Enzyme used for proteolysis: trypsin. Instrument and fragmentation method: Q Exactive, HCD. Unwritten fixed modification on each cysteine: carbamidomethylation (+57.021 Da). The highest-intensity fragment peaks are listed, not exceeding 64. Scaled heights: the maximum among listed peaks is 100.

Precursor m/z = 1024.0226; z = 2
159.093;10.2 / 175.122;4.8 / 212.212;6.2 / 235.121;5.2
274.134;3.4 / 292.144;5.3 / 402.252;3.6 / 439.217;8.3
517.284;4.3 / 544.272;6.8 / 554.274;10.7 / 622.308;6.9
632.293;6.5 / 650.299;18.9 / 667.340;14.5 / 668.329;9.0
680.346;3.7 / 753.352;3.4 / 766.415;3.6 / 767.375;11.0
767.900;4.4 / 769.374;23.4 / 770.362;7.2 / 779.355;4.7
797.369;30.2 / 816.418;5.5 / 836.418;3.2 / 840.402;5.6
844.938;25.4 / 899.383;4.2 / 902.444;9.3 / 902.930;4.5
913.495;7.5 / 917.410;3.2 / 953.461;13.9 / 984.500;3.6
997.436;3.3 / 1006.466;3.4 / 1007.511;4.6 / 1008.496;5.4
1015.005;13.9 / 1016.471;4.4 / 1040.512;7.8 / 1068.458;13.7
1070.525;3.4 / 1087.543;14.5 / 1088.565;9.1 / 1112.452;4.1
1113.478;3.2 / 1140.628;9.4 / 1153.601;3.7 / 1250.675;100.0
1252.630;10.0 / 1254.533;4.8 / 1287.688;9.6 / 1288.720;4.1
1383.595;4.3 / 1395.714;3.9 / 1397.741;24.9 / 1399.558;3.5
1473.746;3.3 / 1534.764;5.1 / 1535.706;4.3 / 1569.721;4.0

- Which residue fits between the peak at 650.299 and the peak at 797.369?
  Delta = 147.070; match: phenylalanine (F) (residue mass 147.068).

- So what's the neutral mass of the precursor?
  Using (m/z − 1.00728) × 2, the mass is 2046.031 Da.

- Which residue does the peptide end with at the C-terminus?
  Arginine [R].

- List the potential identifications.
  SGVDGPHFPLSLSTCLFGR, very high

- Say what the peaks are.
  {"175.122": "y(1)+ +R", "840.402": "y(7)+", "1040.512": "y(9)+ +SL", "1153.601": "y(10)+ +L", "1250.675": "y(11)+ +P", "1397.741": "y(12)+ +F", "1534.764": "y(13)+ +H", "767.900": "y(13)++", "816.418": "y(14)++ +P", "844.938": "y(15)++ +G", "902.444": "y(16)++ +D", "650.299": "b(7)+", "797.369": "b(8)+ +F", "1007.511": "b(10)+ +PL", "1395.714": "b(14)+", "836.418": "y(15)-NH3++", "632.293": "b(7)-H2O+", "779.355": "b(8)-H2O+", "769.374": "b(15)-H2O++", "1015.005": "parent-H2O++", "235.121": "int. PH", "292.144": "int. GPH"}

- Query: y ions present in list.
  y1, y7, y9, y10, y11, y12, y13, y14, y15 and y16.